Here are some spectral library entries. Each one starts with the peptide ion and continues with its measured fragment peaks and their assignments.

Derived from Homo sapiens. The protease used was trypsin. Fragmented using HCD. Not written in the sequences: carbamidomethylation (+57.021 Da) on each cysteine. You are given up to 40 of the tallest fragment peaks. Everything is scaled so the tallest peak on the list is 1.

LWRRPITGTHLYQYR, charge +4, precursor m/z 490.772
629.303   1.00 "y4"
609.845   0.59 "b10++"
595.848   0.43
466.240   0.42 "y3"
110.071   0.42 "immonium H"
397.568   0.32
742.387   0.30 "y5"
541.318   0.29 "b9++"
527.319   0.26
136.076   0.24 "immonium Y"
532.311   0.21 "b9-H2O++"
519.307   0.20
587.833   0.20
175.119   0.14 "y1"
338.182   0.13 "y2"
249.159   0.13
573.834   0.10
540.823   0.09
321.155   0.09 "y2-NH3"
565.836   0.08
406.900   0.08 "b10+++"
449.214   0.08 "y3-NH3"
292.129   0.07 "int YQ"
666.388   0.07 "b11++"
306.690   0.07 "b4++"
448.230   0.06 "y3-H2O"
587.338   0.06
505.307   0.06
158.092   0.06 "y1-NH3"
579.330   0.06
612.277   0.06 "y4-NH3"
601.340   0.06 "b10-H2O++ M+1"
578.835   0.06
518.809   0.05
652.893   0.05
652.391   0.05
382.893   0.05
600.840   0.05 "b10-H2O++"
440.224   0.04 "y6++"
391.898   0.04
Certainty: 0.99